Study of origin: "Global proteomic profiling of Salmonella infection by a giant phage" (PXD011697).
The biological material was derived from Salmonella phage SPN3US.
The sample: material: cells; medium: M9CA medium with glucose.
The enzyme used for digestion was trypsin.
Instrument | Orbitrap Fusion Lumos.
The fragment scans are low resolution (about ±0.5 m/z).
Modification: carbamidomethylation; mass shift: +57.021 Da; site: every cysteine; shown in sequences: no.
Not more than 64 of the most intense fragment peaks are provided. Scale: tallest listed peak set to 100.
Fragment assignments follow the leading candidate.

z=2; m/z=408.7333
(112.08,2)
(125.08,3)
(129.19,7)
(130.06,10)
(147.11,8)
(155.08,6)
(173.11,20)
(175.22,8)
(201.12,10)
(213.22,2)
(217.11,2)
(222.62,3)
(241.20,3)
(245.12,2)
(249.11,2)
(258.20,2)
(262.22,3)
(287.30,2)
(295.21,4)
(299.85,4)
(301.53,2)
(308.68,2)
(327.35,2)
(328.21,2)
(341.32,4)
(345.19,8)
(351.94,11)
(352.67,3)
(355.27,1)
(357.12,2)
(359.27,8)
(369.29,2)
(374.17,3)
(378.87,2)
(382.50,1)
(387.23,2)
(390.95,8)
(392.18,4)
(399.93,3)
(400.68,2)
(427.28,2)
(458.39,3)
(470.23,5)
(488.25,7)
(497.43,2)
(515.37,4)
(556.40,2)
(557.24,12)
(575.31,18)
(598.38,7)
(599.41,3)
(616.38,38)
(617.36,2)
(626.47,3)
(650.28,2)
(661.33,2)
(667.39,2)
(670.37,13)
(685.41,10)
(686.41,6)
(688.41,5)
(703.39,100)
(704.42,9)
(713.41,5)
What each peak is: 129.19 = y1-H2O, 130.06 = y1-NH3, 147.11 = y1, 173.11 = a2, 201.12 = b2, 258.20 = y4(2+), 262.22 = y2, 308.68 = y5(2+), 359.27 = y3, 458.39 = b4, 515.37 = y4, 598.38 = y5-H2O, 616.38 = y5, 617.36 = y5 iso1, 670.37 = b6, 685.41 = y6-H2O, 703.39 = y6, 704.42 = y6 iso1
First choice: LSTRPDK (99%)
Modifications: none; Theoretical neutral mass: 815.4501 Da; Mass error: +2.4 ppm; Intensity explained: 59%; Backbone bonds with an ion: 6 of 6; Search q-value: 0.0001; Precursor neutral mass: 815.452 Da; Stretches of unproven order: none